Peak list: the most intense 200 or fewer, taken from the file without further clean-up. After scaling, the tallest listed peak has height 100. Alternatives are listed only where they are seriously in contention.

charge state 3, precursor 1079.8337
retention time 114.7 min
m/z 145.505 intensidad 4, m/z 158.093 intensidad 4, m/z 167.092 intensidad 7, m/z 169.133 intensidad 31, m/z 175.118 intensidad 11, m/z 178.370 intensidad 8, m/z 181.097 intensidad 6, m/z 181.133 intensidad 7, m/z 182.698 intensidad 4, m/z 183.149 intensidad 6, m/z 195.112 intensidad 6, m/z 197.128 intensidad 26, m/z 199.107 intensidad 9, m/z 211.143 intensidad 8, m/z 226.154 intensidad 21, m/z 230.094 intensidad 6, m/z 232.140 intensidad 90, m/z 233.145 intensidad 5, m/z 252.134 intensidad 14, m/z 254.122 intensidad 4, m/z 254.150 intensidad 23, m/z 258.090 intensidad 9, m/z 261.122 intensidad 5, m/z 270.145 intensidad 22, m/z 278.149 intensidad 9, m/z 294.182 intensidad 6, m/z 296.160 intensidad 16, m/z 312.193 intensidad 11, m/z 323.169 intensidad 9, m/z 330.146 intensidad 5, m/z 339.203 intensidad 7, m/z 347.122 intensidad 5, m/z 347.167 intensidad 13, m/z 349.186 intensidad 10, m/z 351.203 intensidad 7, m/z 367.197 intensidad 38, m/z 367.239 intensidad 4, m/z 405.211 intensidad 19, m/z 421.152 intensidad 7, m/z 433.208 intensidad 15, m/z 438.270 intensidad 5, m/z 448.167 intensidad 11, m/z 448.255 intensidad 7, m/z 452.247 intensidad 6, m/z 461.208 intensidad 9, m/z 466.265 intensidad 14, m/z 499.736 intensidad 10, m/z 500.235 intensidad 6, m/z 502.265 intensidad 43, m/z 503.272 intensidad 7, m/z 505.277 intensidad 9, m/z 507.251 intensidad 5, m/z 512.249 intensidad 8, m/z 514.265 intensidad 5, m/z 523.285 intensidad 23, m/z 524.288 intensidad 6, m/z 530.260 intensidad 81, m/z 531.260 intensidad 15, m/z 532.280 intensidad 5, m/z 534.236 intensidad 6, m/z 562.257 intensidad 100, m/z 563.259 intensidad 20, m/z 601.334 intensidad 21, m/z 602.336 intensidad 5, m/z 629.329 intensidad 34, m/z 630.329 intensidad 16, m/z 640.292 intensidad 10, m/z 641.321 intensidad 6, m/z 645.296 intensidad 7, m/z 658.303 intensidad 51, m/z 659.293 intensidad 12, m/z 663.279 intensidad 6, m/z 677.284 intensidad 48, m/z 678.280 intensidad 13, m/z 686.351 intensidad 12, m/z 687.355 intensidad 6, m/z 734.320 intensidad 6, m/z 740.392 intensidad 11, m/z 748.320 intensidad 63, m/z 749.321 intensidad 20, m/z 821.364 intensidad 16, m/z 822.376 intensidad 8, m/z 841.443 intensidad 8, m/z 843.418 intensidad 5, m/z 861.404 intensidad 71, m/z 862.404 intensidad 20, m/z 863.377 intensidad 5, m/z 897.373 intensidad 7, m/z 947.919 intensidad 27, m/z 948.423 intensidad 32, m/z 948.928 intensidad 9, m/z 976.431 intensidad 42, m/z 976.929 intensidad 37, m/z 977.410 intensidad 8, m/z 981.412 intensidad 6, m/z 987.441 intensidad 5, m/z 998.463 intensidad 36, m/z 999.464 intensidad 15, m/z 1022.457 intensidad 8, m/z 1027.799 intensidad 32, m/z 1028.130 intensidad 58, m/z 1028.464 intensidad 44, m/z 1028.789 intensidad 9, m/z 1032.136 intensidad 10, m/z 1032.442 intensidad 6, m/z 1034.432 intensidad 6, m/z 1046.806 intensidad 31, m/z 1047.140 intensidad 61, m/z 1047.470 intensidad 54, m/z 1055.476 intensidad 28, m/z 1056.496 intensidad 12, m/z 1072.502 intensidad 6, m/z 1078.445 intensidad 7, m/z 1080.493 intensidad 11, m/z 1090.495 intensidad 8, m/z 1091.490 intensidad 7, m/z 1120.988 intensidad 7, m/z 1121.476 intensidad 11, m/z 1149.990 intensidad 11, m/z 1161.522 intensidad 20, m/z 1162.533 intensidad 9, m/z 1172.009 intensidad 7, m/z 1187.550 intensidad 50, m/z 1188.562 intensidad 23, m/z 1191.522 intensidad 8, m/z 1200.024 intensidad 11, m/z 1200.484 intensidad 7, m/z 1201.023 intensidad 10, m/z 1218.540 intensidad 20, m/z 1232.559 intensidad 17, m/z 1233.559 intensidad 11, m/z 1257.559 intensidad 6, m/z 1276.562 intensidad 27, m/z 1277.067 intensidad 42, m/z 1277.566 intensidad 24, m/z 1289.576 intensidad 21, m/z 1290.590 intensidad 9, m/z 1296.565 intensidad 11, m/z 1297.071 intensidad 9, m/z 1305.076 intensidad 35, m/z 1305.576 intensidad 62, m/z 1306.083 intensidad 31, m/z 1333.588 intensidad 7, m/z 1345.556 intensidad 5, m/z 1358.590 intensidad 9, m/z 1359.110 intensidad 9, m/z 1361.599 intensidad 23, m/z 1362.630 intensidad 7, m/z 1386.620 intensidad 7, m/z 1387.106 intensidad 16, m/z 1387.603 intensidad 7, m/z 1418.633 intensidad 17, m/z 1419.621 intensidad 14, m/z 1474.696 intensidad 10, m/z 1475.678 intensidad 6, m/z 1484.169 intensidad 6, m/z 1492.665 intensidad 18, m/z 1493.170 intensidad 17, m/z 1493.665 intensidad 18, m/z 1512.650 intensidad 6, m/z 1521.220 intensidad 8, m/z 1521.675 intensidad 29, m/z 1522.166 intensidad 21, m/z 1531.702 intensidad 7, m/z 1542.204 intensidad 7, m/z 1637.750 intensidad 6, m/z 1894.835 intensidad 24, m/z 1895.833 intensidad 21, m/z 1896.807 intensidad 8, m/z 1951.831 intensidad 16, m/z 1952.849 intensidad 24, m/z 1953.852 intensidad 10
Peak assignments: no ion series assigned
What it could be: none found

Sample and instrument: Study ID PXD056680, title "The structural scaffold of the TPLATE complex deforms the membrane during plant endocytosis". Sample species: Arabidopsis thaliana. Digestion: trypsin.